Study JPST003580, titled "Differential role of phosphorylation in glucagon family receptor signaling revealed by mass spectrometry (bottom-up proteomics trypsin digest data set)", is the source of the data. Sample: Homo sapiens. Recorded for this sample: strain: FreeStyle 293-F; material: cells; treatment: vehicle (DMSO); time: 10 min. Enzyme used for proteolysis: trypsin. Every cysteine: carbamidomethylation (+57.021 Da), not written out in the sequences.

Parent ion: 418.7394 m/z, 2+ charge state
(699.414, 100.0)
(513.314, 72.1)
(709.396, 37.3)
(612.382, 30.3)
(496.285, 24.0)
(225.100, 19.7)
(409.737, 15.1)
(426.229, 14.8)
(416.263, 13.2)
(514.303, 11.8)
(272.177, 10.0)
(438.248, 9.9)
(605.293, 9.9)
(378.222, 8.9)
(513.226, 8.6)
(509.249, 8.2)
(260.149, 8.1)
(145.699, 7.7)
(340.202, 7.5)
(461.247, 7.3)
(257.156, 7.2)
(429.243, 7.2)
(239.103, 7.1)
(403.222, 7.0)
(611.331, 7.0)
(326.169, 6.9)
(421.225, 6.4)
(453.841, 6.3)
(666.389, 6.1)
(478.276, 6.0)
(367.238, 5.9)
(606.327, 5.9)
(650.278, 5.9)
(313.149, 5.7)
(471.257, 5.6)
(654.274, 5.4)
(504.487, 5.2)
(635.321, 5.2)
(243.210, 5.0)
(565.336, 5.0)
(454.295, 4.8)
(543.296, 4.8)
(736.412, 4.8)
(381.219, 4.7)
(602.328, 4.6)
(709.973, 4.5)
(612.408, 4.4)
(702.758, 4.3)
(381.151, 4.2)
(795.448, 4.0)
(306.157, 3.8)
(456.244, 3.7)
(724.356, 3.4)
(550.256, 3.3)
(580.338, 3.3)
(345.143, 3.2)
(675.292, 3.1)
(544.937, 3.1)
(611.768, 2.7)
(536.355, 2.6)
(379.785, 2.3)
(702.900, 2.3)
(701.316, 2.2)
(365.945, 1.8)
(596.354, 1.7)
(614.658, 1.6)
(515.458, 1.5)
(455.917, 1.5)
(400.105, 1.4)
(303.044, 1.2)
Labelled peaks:
416.263 → y3 +QIR
513.314 → y4 +P
257.156 → y4^2
612.382 → y5 +V
699.414 → y6 +S
225.100 → b2 +HS
421.225 → b4 +VP
496.285 → y4-NH3
306.157 → b3-H2O
409.737 → precursor-H2O^2
Potential peptides:
* HSVPQIR [95%]
Modified residues: none
Chemical formula: C36H61N13O10
Monoisotopic mass: 835.4664 Da
Precursor error: -2.6 ppm
Bond coverage: 4 of 6
Organism: Homo sapiens
Residues whose order the peaks leave open: Q5-R7